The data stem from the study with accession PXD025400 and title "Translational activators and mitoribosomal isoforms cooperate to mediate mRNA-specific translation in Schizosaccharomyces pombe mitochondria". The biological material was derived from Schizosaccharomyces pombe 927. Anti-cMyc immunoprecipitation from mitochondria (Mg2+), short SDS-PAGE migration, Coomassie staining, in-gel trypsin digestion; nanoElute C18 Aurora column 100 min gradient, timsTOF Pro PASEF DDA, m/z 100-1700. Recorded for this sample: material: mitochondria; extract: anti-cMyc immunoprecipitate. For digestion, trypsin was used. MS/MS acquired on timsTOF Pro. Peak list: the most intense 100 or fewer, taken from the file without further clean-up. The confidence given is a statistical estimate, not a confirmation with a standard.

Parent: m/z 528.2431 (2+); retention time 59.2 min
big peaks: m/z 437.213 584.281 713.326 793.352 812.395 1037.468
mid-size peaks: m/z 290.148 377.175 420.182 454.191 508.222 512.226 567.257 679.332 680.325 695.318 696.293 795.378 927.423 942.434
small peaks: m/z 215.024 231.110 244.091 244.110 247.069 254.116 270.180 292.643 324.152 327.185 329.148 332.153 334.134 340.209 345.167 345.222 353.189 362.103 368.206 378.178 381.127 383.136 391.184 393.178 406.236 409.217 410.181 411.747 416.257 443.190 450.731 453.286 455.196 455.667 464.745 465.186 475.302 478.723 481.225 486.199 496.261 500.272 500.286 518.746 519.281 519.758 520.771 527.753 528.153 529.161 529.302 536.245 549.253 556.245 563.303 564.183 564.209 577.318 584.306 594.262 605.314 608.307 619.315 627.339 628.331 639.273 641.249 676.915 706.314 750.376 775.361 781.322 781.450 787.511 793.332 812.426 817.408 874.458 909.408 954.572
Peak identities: 713.326 is y5, 584.281 is y4, 812.395 is y6, 437.213 is y3, 927.423 is y7, 695.318 is y5-H2O, 420.182 is y3-NH3, 795.378 is y6-NH3, 567.257 is y4-NH3, 290.148 is y2, 454.191 is b4-H2O, 696.293 is y5-NH3, 244.091 is b2, 909.408 is y7-H2O, 292.643 is y4++
Interpretation: QDVEFFDR (0.99)
Share of listed intensity explained: 49%
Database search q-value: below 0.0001
From protein: Leptomycin B resistance protein pmd1 (pmd1, P36619)
Location: 882-889
Neutral mass: 1054.472 Da